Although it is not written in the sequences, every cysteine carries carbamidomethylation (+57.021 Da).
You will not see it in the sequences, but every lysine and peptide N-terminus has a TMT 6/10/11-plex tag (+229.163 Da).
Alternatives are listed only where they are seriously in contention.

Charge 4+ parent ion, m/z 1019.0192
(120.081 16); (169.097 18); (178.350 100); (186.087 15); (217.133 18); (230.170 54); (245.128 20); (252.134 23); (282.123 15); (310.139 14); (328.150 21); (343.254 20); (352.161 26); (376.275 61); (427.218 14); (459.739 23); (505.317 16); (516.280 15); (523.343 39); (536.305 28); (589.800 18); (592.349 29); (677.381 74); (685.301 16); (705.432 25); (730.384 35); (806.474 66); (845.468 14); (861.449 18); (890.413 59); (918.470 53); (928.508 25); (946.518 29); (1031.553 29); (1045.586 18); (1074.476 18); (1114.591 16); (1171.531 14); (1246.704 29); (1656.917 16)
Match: IGYNPATVPFVPISGWHGDNMLEPSPNM[+15.9949]PWFK (50%); else IGYNPATVPFVPISGWHGDNM[+15.9949]LEPSPNMPWFK (40%)
Observed mass: 4072.048 Da
Ion assignments under the best match: [(120.081, "Imm-F"), (230.170, "cleaved tag"), (343.254, "b1+"), (376.275, "y1+"), (427.218, "int(LEPS)"), (523.343, "y2+"), (677.381, "b4+"), (806.474, "y4+"), (845.468, "b6+"), (928.508, "b7-H2O+"), (946.518, "b7+"), (1045.586, "b8+")]

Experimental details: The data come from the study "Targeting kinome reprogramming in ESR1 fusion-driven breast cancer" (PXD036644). The study's record names Homo sapiens and Mus musculus. Experimental condition: material: patient-derived xenograft tumor; clinical group: ER-positive breast cancer; fraction: 05. Protease for the digest: trypsin. Peptides were fragmented with HCD and the spectra were recorded on LTQ Orbitrap.